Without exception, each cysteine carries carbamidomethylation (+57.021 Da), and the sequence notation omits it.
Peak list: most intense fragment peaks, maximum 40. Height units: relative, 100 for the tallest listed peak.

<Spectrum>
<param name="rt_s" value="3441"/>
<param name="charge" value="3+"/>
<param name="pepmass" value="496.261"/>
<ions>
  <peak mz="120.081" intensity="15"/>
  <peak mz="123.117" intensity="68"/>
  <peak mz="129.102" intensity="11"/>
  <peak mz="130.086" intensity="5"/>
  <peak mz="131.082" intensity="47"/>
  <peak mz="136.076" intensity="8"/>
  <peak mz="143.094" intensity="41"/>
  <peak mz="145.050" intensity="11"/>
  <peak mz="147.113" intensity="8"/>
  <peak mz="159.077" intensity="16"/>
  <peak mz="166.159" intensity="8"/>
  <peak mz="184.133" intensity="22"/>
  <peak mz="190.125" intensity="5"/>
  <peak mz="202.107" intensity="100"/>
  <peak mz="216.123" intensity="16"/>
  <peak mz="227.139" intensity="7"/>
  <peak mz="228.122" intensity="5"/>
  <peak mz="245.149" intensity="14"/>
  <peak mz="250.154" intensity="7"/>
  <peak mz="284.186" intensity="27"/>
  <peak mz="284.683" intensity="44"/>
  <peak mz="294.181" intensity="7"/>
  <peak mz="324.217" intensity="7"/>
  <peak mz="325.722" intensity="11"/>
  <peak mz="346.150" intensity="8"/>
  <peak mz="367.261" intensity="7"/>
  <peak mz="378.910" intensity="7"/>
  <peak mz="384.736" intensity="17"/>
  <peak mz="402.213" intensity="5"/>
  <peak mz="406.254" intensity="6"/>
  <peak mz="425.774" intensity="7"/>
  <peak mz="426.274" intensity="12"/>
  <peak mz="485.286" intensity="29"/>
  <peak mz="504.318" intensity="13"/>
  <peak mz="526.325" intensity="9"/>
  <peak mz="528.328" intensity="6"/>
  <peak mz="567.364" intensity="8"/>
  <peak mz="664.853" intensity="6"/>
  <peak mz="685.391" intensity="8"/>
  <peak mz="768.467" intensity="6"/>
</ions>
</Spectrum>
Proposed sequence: SAGGGSSGFFKPLFK (prob. 90%)
Chemical formula: C70H103N17O19
Calculated monoisotopic mass: 1485.7616 Da
Matched intensity: 19%
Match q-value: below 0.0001
Protein match: Protein required for ethanol metabolism (Esi_0295_0043, D7FVM5)
Neutral mass: 1485.761 Da
Ion assignments: 120.081 -> immonium F, 129.102 -> y(1)-H2O, 130.086 -> y(1)-NH3, 131.082 -> a(2), 147.113 -> y(1), 159.077 -> b(2), 294.181 -> y(2), 504.318 -> y(4), 664.853 -> y(13)++

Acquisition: Species: Ectocarpus siliculosus. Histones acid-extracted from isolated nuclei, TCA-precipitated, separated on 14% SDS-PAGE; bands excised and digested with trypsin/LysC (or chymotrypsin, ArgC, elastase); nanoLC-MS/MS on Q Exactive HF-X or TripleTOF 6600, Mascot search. Sample conditions: strain: Ec32; material: histones from isolated nuclei; extract: acid-extracted histones, SDS-PAGE gel band, protease digest. The enzyme used for digestion was trypsin. Spectra were recorded on Q Exactive HF-X using HCD fragmentation.